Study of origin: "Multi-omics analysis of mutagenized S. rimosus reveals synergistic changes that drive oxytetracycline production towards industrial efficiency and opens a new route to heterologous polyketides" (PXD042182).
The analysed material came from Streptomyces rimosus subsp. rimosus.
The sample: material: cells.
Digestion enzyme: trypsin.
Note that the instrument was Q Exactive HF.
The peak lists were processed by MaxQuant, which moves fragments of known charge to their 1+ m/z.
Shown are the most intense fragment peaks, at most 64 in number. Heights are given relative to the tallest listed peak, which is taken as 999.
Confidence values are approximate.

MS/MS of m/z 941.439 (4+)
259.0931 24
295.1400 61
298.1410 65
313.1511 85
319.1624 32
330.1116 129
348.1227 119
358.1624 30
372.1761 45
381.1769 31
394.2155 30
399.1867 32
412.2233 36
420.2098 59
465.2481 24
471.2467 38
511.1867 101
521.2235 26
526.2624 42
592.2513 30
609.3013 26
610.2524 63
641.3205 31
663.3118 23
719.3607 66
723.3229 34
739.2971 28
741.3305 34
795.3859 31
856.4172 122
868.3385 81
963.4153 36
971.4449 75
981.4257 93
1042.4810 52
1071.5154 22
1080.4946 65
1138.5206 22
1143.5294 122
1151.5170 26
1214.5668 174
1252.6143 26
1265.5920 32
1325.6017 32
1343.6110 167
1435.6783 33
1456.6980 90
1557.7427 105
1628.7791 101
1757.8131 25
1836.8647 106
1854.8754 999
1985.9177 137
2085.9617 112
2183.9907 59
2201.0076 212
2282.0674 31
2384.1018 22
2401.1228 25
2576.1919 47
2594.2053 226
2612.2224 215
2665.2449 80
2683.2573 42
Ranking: {"DTMYVEELVAPNTVNTMPEATLEATADHGEITGDK": 0.99}
Mods: none | Molecular formula: C159H252N40O61S2 | Calculated mass: 3761.7288 Da | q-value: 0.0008 | Source protein: Transaldolase (tal2, A0ABY3ZE15) | Position in protein: 278-312 | Observed mass: 3761.727 Da
Peak labels: 259.0931 = internal EE | 295.1400 = internal PNT-H2O | 298.1410 = internal PEA | 313.1511 = internal PNT | 319.1624 = y3 | 330.1116 = b3-H2O | 348.1227 = b3 | 358.1624 = internal VEE | 372.1761 = internal EEL | 399.1867 = internal PEAT | 412.2233 = internal PNTV | 420.2098 = y4 | 471.2467 = internal VEEL | 511.1867 = b4 | 521.2235 = internal YVEE | 526.2624 = internal PNTVN | 610.2524 = b5 | 719.3607 = y7 | 739.2971 = b6 | 856.4172 = y8 | 868.3385 = b7 | 963.4153 = b8-H2O | 971.4449 = y9 | 981.4257 = b8 | 1042.4810 = y10 | 1080.4946 = b9 | 1143.5294 = y11 | 1214.5668 = y12 | 1325.6017 = y13-H2O | 1343.6110 = y13 | 1456.6980 = y14 | 1557.7427 = y15 | 1628.7791 = y16 | 1757.8131 = y17 | 1836.8647 = y18-H2O | 1854.8754 = y18 | 1985.9177 = y19 | 2183.9907 = y21-NH3 | 2201.0076 = y21 | 2282.0674 = y22-H2O | 2384.1018 = y23-NH3 | 2401.1228 = y23 | 2594.2053 = y25-H2O | 2612.2224 = y25 | 2665.2449 = y26-H2O | 2683.2573 = y26